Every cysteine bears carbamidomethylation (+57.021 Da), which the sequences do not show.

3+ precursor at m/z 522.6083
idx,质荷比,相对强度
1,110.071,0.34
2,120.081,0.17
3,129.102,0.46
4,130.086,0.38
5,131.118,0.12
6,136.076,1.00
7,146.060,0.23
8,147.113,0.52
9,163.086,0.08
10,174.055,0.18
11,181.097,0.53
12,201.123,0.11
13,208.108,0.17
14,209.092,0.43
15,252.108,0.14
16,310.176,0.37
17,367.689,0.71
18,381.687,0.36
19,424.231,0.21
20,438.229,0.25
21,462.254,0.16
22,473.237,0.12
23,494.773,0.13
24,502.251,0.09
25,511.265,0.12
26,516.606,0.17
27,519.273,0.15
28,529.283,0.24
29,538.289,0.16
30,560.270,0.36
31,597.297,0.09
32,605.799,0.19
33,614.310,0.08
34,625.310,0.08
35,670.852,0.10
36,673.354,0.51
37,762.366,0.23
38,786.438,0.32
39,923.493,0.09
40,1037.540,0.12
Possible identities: {"QPLW[Trp->Kynurenin]NHLLSYYK": "fairly high, 90%"}
Modified residues: oxidation to kynurenine on W4
Monoisotopic mass: 1564.8038 Da
Error: -0.5 ppm
Explained intensity: 74%
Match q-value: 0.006
Species: Mus musculus
Measured neutral mass: 1564.803 Da
Order not fixed by the main ion series: Q1-P2
Fragment assignments: 110.071 -> immonium H; 129.102 -> y1-H2O; 130.086 -> y1-NH3; 136.076 -> immonium Y; 147.113 -> y1; 201.123 -> int LS; 208.108 -> b2-H2O; 209.092 -> b2-NH3; 252.108 -> int NH; 310.176 -> y2; 381.687 -> b6-H2O^2; 438.229 -> b7-H2O^2; 462.254 -> y7^2; 473.237 -> y3; 494.773 -> b8-H2O^2; 511.265 -> b4-H2O; 516.606 -> prec-H2O^3; 519.273 -> y8^2; 538.289 -> b9-H2O^2; 560.270 -> y4; 605.799 -> y9-NH3^2; 614.310 -> y9^2; 625.310 -> b5-H2O; 670.852 -> y10^2; 673.354 -> y5; 762.366 -> b6-H2O; 786.438 -> y6; 923.493 -> y7; 1037.540 -> y8

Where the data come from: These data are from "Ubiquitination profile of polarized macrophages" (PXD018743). Sample organism: Mus musculus. Conditions of this sample: material: macrophages; treatment: interleukin-4; extract: K-ε-GG ubiquitin remnant peptide enrichment. The protease here was trypsin. Mass spectrometer: Q Exactive. Fragmentation method: HCD.